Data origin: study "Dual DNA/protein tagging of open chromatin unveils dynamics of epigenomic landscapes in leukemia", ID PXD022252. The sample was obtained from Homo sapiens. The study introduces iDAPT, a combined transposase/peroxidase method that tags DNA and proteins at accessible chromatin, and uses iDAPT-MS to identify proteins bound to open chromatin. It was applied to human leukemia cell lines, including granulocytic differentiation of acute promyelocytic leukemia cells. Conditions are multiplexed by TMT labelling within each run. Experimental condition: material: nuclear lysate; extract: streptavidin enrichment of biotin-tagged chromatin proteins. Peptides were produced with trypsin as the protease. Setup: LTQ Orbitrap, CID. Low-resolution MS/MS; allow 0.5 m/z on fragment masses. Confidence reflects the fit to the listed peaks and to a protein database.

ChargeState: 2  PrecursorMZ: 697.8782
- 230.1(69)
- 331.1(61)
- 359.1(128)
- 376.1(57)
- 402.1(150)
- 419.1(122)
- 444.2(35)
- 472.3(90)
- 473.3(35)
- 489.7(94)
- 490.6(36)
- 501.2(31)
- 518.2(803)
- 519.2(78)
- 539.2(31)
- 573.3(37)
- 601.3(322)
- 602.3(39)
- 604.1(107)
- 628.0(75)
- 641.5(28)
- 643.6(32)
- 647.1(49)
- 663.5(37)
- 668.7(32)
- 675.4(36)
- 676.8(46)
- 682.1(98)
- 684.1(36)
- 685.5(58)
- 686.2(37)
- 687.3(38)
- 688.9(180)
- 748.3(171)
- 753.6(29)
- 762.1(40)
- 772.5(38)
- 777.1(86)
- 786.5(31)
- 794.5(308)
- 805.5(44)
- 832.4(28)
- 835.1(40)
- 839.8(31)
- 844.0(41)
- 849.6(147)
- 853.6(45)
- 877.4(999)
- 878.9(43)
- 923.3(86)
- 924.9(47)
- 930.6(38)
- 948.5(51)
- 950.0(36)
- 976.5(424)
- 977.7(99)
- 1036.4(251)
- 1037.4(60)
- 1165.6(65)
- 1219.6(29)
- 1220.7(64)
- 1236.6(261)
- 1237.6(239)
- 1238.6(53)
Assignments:
419.1 y3+
518.2 y4+
794.5 y6+
923.3 y7+
1036.4 y8+
359.1 b1+
472.3 b2+
601.3 b3+
748.3 b4+
877.4 b5+
976.5 b6+
1220.7 b8+
402.1 y3-NH3+
501.2 y4-NH3+
331.1 a1+
444.2 a2+
573.3 a3+
688.9 precursor-H2O++
473.3 b2+ isotope
519.2 y4+ isotope
602.3 b3+ isotope
1037.4 y8+ isotope
Peptide candidates:
* [+229.1629]-ELEFEVPFR (99%)
Explained intensity: 64%
Cleavages seen: 7 of 8
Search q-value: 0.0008
Protein match: FACT complex subunit SPT16 (SUPT16H, Q9Y5B9)
Location: 794-802
Protein's organism: Homo sapiens
Precursor neutral mass: 1393.742 Da
Order not fixed by the main ion series: P7-F8